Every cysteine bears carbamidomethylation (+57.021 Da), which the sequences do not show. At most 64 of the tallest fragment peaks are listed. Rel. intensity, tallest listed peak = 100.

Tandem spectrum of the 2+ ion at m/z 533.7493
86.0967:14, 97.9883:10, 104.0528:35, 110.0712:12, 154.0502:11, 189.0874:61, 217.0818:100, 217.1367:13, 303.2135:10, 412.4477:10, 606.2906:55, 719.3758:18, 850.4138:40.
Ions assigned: 606.2906 -> y5, 719.3758 -> y6 +I, 850.4138 -> y7 +M, 217.0818 -> b2 +SE, 189.0874 -> a2, 86.0967 -> imm L/I, 104.0528 -> imm M
Call: SEMIGCIEK [good]
Modified residues: only the fixed ones; Calculated mass: 1065.4835 Da; Intensity explained: 83%; Bond coverage: 3 of 8; Measured neutral mass: 1065.484 Da; Order not fixed by the main ion series: S1-E2, G5-K9

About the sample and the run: The sample was prepared from Caenorhabditis elegans. Proteins were cut into peptides with trypsin. Fragment spectra were generated by HCD and measured on Q Exactive HF.